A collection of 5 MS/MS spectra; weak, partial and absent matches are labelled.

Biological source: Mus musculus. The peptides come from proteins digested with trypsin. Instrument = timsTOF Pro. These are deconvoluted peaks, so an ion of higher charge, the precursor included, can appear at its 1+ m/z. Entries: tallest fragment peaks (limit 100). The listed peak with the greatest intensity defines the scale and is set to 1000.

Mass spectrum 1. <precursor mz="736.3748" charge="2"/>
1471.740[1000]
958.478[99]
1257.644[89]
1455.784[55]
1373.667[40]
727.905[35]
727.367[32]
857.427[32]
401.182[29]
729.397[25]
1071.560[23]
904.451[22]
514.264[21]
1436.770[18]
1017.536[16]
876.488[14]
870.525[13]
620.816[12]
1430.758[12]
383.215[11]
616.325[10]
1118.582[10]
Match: VDWLTEK(hib)MHAR (moderate, 80%)
Precursor neutral mass: 1470.735 Da
Interpreted peaks:
383.215 y(3)
401.182 b(3)
514.264 b(4)
620.816 y(9)-NH3(2+)
727.367 precursor-H2O(2+)
857.427 y(6)
958.478 b(7)
1071.560 y(8)
1257.644 y(9)
1471.740 precursor

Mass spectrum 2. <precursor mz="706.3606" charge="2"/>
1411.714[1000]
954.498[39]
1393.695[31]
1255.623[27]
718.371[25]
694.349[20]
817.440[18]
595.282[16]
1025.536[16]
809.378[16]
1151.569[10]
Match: GVTEAHVDQK(hib)NK (high, 90%)
Monoisotopic mass: 1410.7103 Da | Intensity explained: 97% | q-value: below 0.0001 | Protein: Glutamine amidotransferase-like class 1 domain-containing protein 3, mitochondrial (Gatd3, Q9D172) | Organism: Mus musculus | Precursor neutral mass: 1410.707 Da
Interpreted peaks:
595.282 b(6)
694.349 b(7)
718.371 y(5)
809.378 b(8)
817.440 y(6)
954.498 y(7)
1025.536 y(8)
1151.569 b(10)
1255.623 y(10)
1411.714 precursor

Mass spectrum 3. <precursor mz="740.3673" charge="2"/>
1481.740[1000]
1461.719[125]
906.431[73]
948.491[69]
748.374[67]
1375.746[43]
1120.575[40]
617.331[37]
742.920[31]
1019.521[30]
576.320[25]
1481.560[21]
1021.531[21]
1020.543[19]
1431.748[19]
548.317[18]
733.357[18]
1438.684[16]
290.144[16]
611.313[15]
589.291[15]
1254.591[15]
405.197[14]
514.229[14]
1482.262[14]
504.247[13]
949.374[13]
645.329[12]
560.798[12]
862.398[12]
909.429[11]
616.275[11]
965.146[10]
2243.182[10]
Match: MDLTAK(lac)ELTEEK (high, 90%)
Monoisotopic mass: 1478.7174 Da | Intensity explained: 15% | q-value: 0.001 | Protein: Malate dehydrogenase, cytoplasmic (Mdh1, P14152) | Organism: Mus musculus | Precursor neutral mass: 1478.720 Da
Interpreted peaks:
405.197 y(3)
514.229 b(5)-H2O
560.798 y(9)(2+)
617.331 y(10)(2+)
748.374 y(6)
948.491 y(7)
1019.521 y(8)
1120.575 y(9)

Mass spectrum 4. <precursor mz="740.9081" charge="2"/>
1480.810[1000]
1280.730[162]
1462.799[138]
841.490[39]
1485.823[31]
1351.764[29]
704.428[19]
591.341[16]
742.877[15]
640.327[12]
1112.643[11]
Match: EAPAGK(hib)HIITTTR (high, 85%)
Monoisotopic mass: 1479.8045 Da | Intensity explained: 87% | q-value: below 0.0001 | Protein: 3'(2'),5'-bisphosphate nucleotidase 1 (Bpnt1, Q9Z0S1) | Organism: Mus musculus | Precursor neutral mass: 1479.802 Da
Interpreted peaks:
591.341 y(5)
640.327 b(6)
704.428 y(6)
841.490 y(7)
1112.643 y(9)
1280.730 y(11)
1351.764 y(12)
1480.810 precursor

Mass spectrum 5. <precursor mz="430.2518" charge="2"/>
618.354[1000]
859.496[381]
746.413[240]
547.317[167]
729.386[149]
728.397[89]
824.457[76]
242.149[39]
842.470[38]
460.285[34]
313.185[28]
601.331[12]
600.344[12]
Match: LQASK(hib)AR (high, 85%)
Monoisotopic mass: 858.4923 Da | Intensity explained: 95% | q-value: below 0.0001 | Precursor neutral mass: 858.489 Da
Interpreted peaks:
242.149 b(2)
313.185 b(3)
460.285 y(3)
547.317 y(4)
600.344 y(5)-H2O
601.331 y(5)-NH3
618.354 y(5)
728.397 y(6)-H2O
729.386 y(6)-NH3
746.413 y(6)
859.496 precursor